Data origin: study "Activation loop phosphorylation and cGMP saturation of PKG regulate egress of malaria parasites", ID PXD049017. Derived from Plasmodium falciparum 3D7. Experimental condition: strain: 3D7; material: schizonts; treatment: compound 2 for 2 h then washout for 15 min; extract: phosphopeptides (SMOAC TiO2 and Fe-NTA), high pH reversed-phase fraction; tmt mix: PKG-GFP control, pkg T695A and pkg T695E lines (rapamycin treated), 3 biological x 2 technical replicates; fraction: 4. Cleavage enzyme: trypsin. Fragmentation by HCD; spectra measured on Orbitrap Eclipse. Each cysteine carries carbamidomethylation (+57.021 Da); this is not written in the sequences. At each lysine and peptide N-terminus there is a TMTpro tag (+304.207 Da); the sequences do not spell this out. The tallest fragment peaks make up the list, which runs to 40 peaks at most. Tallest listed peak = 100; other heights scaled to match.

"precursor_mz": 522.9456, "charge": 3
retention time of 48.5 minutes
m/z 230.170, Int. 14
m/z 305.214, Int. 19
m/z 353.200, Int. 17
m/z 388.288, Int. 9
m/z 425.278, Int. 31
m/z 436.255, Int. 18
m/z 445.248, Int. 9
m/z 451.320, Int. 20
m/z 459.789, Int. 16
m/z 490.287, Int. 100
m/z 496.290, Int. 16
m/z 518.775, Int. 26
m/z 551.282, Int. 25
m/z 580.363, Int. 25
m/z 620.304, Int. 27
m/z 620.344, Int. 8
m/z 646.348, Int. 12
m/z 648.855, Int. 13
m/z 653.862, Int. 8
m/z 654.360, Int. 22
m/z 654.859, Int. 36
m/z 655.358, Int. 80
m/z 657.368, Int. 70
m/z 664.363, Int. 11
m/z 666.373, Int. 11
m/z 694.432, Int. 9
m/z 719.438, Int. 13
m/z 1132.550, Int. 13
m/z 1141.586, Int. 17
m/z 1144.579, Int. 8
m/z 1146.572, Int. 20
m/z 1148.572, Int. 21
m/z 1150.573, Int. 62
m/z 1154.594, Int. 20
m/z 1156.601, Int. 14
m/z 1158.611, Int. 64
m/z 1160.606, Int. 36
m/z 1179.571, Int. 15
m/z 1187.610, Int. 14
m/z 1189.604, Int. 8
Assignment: MDS[Phospho]IREK
Estimated confidence: 0.99
Competing matches: none in contention
Molecular formula: C51[13C]14H114N13[15N]4O22PS | Theoretical neutral mass: 1565.8134 Da | Explained intensity: 31% | Cleavages seen: 5 of 6 | Protein match: Nuclear segregation protein (PF3D7_0617200, C6KT13) | Residues: 176-182 | Taxon: Plasmodium falciparum | Residues the ladder does not order: I4-R5
Ion assignments:
whole tag	305.21
y4(2+)	425.28
b1	436.26
b5-H3PO4(2+)	445.25
y1	451.32
y5-H3PO4(2+)	459.79
precursor-H3PO4(3+)	490.29
b2	551.28
y2	580.36
b3-H3PO4	620.30
y3-NH3	719.44